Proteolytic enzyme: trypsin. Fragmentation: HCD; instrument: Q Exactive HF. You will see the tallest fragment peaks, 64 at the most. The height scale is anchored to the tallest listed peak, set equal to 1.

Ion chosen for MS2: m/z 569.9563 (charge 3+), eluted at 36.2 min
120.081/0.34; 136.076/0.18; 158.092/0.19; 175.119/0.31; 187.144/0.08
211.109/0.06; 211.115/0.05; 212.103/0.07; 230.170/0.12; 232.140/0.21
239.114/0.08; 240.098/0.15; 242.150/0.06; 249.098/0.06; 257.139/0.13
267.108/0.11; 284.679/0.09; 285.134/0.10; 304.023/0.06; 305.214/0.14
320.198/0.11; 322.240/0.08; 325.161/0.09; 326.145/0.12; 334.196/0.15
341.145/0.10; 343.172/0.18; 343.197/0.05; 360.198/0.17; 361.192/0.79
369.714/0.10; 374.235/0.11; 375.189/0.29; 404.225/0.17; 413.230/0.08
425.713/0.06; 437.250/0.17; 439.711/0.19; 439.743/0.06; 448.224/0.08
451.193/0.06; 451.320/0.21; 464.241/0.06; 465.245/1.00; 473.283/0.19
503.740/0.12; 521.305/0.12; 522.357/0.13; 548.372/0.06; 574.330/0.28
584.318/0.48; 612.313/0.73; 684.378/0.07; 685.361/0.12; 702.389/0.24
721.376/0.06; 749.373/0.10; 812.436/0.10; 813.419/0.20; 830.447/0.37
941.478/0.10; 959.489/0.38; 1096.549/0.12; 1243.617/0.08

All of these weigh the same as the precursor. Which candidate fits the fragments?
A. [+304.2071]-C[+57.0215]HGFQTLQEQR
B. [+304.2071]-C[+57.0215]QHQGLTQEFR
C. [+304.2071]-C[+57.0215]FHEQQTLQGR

[+304.2071]-C[+57.0215]FHEQQTLQGR, candidate C. Matched b and y ion counts: 3 for A, 3 for B and 16 for C.

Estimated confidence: 99%
Annotated peaks:
465.245  b(1)
612.313  b(2)
584.318  a(2)
959.489  y(8)
830.447  y(7)
120.081  Imm-F
175.119  y(1)
375.189  b(3) 2+
574.330  y(5)
702.389  y(6)
232.140  y(2)
813.419  y(7)-NH3
439.711  b(4) 2+
158.092  y(1)-NH3
473.283  y(4)
343.172  y(3)-NH3
360.198  y(3)
437.250  a(1)
305.214  tag ion
257.139  internal FH-CO
503.740  b(5) 2+
685.361  y(6)-NH3
1096.549  y(9)
267.108  internal HE
812.436  y(7)-H2O
941.478  y(8)-H2O
285.134  internal FH
749.373  b(3)
239.114  internal HE-CO
1243.617  y(10)
684.378  y(6)-H2O
721.376  a(3)
249.098  internal HE-H2O
242.150  internal LQ
343.197  internal QTL